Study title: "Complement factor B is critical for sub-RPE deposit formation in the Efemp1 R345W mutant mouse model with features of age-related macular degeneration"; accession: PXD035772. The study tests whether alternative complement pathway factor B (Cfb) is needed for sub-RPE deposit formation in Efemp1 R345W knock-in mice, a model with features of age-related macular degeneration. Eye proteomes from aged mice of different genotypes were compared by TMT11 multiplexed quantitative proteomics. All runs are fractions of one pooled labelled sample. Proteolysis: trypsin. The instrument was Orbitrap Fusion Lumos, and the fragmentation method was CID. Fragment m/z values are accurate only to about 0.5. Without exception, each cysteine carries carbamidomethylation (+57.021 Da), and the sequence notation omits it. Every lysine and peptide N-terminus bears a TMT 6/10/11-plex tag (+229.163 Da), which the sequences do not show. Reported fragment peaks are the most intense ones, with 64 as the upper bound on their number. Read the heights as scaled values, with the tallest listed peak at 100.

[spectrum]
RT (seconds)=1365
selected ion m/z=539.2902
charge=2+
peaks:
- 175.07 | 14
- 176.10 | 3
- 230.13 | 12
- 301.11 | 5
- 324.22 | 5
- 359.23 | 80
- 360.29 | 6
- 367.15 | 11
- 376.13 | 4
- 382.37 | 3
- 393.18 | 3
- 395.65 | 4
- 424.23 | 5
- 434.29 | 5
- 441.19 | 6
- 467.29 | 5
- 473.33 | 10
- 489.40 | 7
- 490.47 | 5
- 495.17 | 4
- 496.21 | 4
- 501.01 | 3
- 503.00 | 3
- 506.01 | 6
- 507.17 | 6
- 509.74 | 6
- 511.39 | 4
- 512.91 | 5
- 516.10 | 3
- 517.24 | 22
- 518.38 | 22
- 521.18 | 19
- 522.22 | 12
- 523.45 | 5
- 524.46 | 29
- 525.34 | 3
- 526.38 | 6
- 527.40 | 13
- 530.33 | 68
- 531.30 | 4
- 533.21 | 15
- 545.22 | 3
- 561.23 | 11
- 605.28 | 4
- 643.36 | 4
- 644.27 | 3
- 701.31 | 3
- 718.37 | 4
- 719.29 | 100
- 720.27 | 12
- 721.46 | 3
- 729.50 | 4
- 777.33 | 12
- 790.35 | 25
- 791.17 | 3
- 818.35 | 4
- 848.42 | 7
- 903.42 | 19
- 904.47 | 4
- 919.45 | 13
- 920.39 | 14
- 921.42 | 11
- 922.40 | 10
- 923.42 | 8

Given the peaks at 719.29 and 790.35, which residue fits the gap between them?
For a gap of 71.06, the match is alanine (A), with residue mass 71.04.

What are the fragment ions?
175.07 [y1], 359.23 [y3], 561.23 [y5], 777.33 [y7], 301.11 [b1], 517.24 [b3], 719.29 [b5], 790.35 [b6], 903.42 [b7], 701.31 [b5-H2O], 530.33 [precursor-H2O++], 720.27 [b5 13C], 791.17 [b6 13C], 904.47 [b7 13C]

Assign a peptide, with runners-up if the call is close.
ASESDALR - 90%

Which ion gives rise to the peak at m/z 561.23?
The identity of the m/z 561.23 peak is y5: the last 5 residues (SDALR), charge 1+.

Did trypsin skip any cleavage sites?
Count: 0.

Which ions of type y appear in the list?
y1, y3, y5 and y7.